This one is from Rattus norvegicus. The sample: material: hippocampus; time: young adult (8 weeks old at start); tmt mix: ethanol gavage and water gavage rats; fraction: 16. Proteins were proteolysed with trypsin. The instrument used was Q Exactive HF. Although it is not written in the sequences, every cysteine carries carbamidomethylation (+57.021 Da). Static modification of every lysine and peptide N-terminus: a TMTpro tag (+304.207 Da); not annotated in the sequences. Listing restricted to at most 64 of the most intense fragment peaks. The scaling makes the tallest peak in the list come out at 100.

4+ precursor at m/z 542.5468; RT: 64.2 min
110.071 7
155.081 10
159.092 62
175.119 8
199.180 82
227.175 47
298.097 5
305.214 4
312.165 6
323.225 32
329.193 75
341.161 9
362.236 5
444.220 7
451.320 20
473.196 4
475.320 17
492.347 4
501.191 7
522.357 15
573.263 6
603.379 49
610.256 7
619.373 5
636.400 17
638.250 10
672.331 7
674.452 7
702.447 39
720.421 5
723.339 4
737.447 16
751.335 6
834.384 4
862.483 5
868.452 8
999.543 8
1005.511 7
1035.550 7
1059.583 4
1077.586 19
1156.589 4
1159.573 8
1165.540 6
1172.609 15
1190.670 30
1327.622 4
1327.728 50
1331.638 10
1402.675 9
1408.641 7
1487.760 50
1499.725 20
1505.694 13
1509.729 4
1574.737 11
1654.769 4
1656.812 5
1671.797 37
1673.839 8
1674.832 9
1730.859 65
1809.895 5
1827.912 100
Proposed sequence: LLLPGWCHLTVEDGPR (90%)
PTMs: only the fixed ones
Formula: C92[13C]7H156N24[15N]2O26S
Precursor error: +0.0 ppm
Bonds covered: 5 of 15
Organism: Rattus norvegicus
Order taken from the database: L1-T10, G14-P15
Peak labels:
110.071,Imm-H
159.092,Imm-W
175.119,y1+
305.214,tag ion
312.165,y3-NH3+
329.193,y3+
444.220,y4+
573.263,y5+
672.331,y6+
862.483,b12++
868.452,y8-H2O+
1005.511,y9-H2O+
1165.540,y10-H2O+
1408.641,y12-H2O+
1505.694,y13-H2O+
Apparently also in the isolation window: GIQVWTNAK, 3+, precursor 542.33. Ions: y1+ 451.320, b2+ 475.320, y2+ 522.357, b3+ 603.379, y3+ 636.400, b4+ 702.447, y4+ 737.447